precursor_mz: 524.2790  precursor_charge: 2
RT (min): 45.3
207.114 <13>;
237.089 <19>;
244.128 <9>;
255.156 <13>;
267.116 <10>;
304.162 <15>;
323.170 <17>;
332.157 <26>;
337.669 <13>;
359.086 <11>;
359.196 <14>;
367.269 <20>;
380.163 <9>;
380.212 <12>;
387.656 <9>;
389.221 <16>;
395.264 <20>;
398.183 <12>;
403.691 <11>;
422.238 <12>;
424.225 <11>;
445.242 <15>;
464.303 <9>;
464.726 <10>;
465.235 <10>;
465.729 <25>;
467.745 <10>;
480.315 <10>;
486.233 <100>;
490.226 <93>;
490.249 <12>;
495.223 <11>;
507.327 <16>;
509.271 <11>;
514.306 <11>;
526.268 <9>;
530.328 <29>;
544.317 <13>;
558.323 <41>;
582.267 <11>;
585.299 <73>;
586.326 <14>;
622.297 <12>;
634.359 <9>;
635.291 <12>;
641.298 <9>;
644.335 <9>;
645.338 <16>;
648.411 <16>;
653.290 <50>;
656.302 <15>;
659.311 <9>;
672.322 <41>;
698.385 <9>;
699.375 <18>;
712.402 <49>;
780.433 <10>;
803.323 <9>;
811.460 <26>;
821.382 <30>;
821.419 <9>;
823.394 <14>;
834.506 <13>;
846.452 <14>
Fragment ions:
- 237.09: y2
- 244.13: int. GVS
- 332.16: int. PAY
- 367.27: a4
- 395.26: b4
- 445.24: int. LPAY
- 486.23: int. PAYPG
- 490.23: y5
- 530.33: a5
- 558.32: b5
- 585.30: int. PAYPGV
- 635.29: y6-H2O
- 653.29: y6
- 712.40: b7
- 811.46: b8
- 821.38: y8
Assignment: LLPAYPGVSM (98%)
Theoretical neutral mass: 1046.5471 Da
Precursor mass error: -3.4 ppm
Cleavages seen: 5 of 9
Organism: Caulobacter vibrioides
Measured neutral mass: 1046.543 Da
Termini: one end was not made by the enzyme
Order not shown by the fragments: P3-A4, P6-G7, S9-M10

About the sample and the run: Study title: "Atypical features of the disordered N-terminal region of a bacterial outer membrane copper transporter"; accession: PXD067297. The biological material was derived from Caulobacter vibrioides NA1000. Sample details: strain: NA1000; medium: PYE. enzyme=trypsin. MS/MS acquired on timsTOF Pro.